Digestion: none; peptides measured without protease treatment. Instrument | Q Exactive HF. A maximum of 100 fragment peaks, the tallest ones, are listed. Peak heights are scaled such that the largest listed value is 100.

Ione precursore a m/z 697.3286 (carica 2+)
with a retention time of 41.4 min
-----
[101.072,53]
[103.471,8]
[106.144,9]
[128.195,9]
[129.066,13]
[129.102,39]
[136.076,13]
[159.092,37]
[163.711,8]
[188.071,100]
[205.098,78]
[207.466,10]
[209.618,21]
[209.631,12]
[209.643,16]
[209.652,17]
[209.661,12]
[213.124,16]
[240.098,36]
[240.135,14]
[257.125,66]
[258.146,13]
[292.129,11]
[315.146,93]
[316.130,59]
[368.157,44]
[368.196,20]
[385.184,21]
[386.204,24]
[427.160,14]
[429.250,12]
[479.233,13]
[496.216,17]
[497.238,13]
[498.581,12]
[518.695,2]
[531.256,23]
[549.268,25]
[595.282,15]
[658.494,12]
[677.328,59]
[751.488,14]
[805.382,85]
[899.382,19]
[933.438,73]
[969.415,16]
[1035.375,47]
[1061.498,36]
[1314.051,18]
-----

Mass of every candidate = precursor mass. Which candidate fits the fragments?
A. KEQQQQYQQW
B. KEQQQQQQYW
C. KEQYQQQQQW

C.

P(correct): 99%
What each peak is: 315.15 [y2-18] | 805.38 [b6] | 205.10 [y1] | 933.44 [b7] | 257.13 [internal QQ] | 316.13 [y2-17] | 677.33 [b5] | 101.07 [immonium Q] | 159.09 [immonium W] | 1061.50 [b8] | 549.27 [b4] | 386.20 [b3] | 531.26 [b8^2] | 385.18 [internal QQQ] | 368.20 [b3-18] | 595.28 [b9^2] | 240.14 [b2-18] | 136.08 [immonium Y] | 258.15 [b2] | 292.13 [internal QY]